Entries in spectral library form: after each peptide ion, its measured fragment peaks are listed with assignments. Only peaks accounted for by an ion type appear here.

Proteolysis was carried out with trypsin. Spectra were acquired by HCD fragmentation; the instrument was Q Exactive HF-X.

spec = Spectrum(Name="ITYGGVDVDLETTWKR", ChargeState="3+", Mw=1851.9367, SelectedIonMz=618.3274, peakList={136.078: (100, "imm. Y"), 175.122: (36, "y1"), 187.147: (93, "a2"), 215.142: (68, "b2"), 278.118: (31, "internal YGG"), 691.400: (31, "y5"), 738.389: (54, "y13(2+)"), 819.921: (54, "y14(2+)"), 933.530: (37, "y7"), 1048.558: (70, "y8"), 1262.655: (42, "y10")})
Estimated confidence: 0.99